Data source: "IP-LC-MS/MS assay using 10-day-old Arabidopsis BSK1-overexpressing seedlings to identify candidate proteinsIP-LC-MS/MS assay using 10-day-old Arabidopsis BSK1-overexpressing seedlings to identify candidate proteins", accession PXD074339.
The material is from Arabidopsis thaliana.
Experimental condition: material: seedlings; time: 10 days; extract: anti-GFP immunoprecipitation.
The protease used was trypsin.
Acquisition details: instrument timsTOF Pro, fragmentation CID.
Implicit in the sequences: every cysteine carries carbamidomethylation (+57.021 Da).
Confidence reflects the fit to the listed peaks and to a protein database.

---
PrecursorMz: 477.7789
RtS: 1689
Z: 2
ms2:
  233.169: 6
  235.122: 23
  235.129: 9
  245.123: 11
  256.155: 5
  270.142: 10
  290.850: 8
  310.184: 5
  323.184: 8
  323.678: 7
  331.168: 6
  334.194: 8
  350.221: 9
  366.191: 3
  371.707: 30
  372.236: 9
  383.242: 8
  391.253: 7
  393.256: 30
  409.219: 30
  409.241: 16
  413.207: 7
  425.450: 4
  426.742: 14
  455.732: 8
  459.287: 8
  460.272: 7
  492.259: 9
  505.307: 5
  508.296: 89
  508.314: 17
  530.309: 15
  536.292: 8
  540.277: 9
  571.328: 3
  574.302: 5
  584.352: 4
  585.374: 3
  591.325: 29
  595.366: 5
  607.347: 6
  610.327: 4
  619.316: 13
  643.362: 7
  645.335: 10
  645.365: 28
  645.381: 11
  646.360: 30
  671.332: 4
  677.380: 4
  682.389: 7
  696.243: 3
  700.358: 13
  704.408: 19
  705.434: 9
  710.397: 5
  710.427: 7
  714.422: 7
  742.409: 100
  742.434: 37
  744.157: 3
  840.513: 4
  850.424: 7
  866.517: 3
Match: VLPHVFSR
Certainty: high
Modified residues: none; Elemental formula: C45H71N13O10; Intensity explained: 33%; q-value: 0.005; Order not shown by the fragments: V1-L2, F6-R8
Peak labels: {"742.409": "y6", "508.296": "y4", "409.219": "y3", "371.707": "y6++", "245.123": "y2-NH3", "645.335": "y5", "323.184": "y5++"}